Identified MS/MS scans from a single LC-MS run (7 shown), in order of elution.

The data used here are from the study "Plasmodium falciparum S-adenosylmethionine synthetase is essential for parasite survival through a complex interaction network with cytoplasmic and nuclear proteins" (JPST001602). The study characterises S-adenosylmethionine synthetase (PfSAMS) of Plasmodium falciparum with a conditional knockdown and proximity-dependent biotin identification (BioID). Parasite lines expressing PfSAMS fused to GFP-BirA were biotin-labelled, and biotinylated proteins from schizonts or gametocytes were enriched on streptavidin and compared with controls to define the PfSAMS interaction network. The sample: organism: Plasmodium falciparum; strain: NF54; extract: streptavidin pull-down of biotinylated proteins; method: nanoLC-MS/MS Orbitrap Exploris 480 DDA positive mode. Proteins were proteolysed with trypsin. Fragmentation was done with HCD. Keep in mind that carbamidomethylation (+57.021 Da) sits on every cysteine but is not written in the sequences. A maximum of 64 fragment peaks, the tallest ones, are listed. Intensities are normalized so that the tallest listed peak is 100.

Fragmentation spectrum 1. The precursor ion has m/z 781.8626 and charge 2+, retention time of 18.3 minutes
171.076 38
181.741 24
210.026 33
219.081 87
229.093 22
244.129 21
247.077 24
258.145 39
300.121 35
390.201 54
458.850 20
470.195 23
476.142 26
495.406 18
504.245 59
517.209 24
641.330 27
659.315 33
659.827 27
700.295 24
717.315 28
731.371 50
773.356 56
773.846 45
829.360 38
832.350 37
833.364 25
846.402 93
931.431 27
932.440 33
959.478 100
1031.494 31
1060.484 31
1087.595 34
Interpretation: DMNDKIDNINNEK
Posterior probability: 99%
Mods: none | Theoretical neutral mass: 1561.7042 Da | Error: +4.1 ppm | Bonds covered: 7 of 12 | Order not fixed by the main ion series: D1-M2, N3-D4, N8-I9, N11-K13
Identified fragments: 390.201 = y3, 504.245 = y4, 731.371 = y6, 846.402 = y7, 959.478 = y8, 1087.595 = y9, 247.077 = b2, 476.142 = b4, 717.315 = b6, 832.350 = b7, 258.145 = y2-H2O, 829.360 = y7-NH3, 700.295 = b6-NH3, 219.081 = a2, 773.356 = p-NH3++, 229.093 = int(NN), 244.129 = int(DK)

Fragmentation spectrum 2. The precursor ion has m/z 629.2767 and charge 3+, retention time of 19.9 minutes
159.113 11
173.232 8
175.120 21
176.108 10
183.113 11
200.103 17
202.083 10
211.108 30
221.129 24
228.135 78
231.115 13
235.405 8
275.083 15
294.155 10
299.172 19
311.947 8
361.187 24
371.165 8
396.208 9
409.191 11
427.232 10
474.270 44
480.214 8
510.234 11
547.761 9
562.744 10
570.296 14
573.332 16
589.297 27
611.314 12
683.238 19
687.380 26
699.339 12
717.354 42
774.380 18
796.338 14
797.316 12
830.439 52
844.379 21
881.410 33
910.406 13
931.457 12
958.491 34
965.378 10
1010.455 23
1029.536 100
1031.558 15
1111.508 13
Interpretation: SDNHDNINCENVIGER
Posterior probability: 90%
Mods: only the fixed ones | Theoretical neutral mass: 1884.8021 Da | Error: +3.3 ppm | Bonds covered: 7 of 15 | Order not fixed by the main ion series: S1-N6, N8-E10, G14-E15
Identified fragments: 175.120 = y1, 361.187 = y3, 474.270 = y4, 573.332 = y5, 687.380 = y6, 683.238 = b6, 796.338 = b7, 480.214 = y8-NH3++

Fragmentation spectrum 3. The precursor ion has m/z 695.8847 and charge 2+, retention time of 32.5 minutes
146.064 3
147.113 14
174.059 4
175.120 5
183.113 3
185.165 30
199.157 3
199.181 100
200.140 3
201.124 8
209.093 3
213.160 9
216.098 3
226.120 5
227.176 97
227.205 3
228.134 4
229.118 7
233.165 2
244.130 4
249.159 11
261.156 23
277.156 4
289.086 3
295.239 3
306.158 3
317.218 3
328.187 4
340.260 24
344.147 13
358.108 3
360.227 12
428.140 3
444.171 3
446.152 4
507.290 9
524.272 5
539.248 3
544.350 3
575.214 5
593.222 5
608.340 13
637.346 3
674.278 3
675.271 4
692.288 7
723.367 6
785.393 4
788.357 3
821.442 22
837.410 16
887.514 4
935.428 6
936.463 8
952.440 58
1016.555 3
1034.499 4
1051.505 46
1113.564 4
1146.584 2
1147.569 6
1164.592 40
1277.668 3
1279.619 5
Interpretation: LLLVDNDTFVNK
Posterior probability: 99%
Mods: none | Theoretical neutral mass: 1389.7504 Da | Error: +3.2 ppm | Bonds covered: 11 of 11 | Order not fixed by the main ion series: none
Identified fragments: 147.113 = y1, 261.156 = y2, 360.227 = y3, 507.290 = y4, 608.340 = y5, 723.367 = y6, 837.410 = y7, 952.440 = y8, 1051.505 = y9, 1164.592 = y10, 1277.668 = y11, 227.176 = b2, 340.260 = b3, 244.130 = y2-NH3, 1146.584 = y10-H2O, 1147.569 = y10-NH3, 199.181 = a2, 185.165 = int(LV-CO), 213.160 = int(LV), 328.187 = int(LVD), 444.171 = int(VDND), 446.152 = int(DNDT)

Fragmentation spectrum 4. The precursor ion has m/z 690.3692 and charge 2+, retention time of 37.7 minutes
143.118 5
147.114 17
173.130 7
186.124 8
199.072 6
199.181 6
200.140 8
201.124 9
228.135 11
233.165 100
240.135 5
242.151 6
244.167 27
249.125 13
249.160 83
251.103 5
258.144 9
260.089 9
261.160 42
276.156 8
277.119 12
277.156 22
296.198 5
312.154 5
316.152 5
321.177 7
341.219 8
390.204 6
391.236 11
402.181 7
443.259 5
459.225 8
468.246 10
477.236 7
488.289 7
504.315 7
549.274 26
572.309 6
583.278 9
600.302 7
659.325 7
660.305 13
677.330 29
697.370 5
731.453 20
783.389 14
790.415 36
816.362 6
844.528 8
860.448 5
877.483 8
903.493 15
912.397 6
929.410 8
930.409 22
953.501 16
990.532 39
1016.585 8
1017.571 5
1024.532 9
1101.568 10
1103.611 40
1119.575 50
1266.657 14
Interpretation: LFESLIQCIEK
Posterior probability: 99%
Mods: only the fixed ones | Theoretical neutral mass: 1378.7166 Da | Error: +5.2 ppm | Bonds covered: 8 of 10 | Order not fixed by the main ion series: L1-F2, C8-I9
Identified fragments: 147.114 = y1, 276.156 = y2, 549.274 = y4, 677.330 = y5, 790.415 = y6, 903.493 = y7, 990.532 = y8, 1119.575 = y9, 261.160 = b2, 390.204 = b3, 477.236 = b4, 258.144 = y2-H2O, 659.325 = y5-H2O, 660.305 = y5-NH3, 1101.568 = y9-H2O, 459.225 = b4-H2O, 572.309 = b5-H2O, 233.165 = a2, 173.130 = int(SL-CO), 201.124 = int(SL), 242.151 = int(IQ), 249.125 = int(FE-CO), 277.119 = int(FE), 402.181 = int(IQC)
Probably co-isolated: FDHTNSLNIAGLSLDFSSK [z=3] - 321.177 = y3, 468.246 = y4, 583.278 = y5, 783.389 = y7, 929.410 = b8, 953.501 = y9, 1024.532 = y10

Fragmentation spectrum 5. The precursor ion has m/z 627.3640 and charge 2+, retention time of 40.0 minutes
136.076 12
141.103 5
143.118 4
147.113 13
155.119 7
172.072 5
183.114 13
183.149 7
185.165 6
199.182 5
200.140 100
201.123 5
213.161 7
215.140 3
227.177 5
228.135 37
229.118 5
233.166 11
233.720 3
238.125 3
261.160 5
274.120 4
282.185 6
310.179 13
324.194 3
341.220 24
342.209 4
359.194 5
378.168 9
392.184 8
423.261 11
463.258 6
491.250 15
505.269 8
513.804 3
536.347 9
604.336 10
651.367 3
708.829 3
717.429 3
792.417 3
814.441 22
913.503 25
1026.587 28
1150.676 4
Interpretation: NLLVYDILYK
Posterior probability: 99%
Mods: none | Theoretical neutral mass: 1252.7067 Da | Error: +5.4 ppm | Bonds covered: 8 of 9 | Order not fixed by the main ion series: N1-L2
Identified fragments: 147.113 = y1, 310.179 = y2, 423.261 = y3, 536.347 = y4, 651.367 = y5, 814.441 = y6, 913.503 = y7, 1026.587 = y8, 513.804 = y8++, 228.135 = b2, 341.220 = b3, 324.194 = b3-NH3, 200.140 = a2, 185.165 = int(LV-CO), 199.182 = int(LL-CO), 201.123 = int(DI-CO), 213.161 = int(LV), 227.177 = int(LL), 229.118 = int(DI), 378.168 = int(VYD), 392.184 = int(YDI), 491.250 = int(LVYD), 505.269 = int(YDIL), 136.076 = imm(Y)

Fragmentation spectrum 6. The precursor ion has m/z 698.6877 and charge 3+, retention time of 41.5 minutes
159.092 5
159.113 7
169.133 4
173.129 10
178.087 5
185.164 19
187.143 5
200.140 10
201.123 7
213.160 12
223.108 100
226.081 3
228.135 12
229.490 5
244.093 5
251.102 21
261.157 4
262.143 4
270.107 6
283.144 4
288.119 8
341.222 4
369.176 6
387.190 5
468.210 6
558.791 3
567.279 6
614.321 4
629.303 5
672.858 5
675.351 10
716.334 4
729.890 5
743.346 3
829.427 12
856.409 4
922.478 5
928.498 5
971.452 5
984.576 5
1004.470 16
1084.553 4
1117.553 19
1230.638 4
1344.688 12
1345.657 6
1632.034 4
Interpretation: SYADTVLNIIDVDHYIDK
Posterior probability: 90%
Mods: none | Theoretical neutral mass: 2093.0317 Da | Error: +4.6 ppm | Bonds covered: 8 of 17 | Order not fixed by the main ion series: S1-Y2, A3-D4, T5-L7, D11-D13, H14-I16, D17-K18
Identified fragments: 262.143 = y2, 675.351 = y5, 1004.470 = y8, 1117.553 = y9, 1230.638 = y10, 1344.688 = y11, 829.427 = y14++, 922.478 = y16++, 251.102 = b2, 223.108 = a2, 173.129 = int(TV-CO), 185.164 = int(VL-CO), 200.140 = int(LN-CO), 201.123 = int(TV), 213.160 = int(VL), 228.135 = int(LN), 270.107 = int(ADT-H2O), 288.119 = int(ADT), 387.190 = int(ADTV)

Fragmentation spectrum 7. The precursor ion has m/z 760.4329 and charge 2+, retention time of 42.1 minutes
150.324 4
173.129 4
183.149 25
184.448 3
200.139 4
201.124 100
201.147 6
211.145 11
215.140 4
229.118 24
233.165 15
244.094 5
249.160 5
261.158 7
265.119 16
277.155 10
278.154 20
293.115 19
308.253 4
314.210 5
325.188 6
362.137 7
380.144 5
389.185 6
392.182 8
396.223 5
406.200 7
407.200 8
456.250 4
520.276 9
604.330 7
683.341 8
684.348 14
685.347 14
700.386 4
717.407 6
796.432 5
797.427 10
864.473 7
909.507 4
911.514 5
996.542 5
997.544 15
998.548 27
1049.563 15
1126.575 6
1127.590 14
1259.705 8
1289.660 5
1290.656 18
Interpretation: FIPINAFITLENK
Posterior probability: 90%
Mods: none | Theoretical neutral mass: 1518.8446 Da | Error: +4.4 ppm | Bonds covered: 6 of 12 | Order not fixed by the main ion series: F1-I2, P3-I4, N5-A6, T9-E11, N12-K13
Identified fragments: 604.330 = y5, 717.407 = y6, 864.473 = y7, 1049.563 = y9, 261.158 = b2, 1259.705 = b11, 700.386 = y6-NH3, 233.165 = a2
Probably co-isolated: DIYESLLYLEMK [z=2] - 229.118 = b2, 278.154 = y2, 392.182 = b3, 520.276 = y4, 683.341 = y5, 909.507 = y7, 996.542 = y8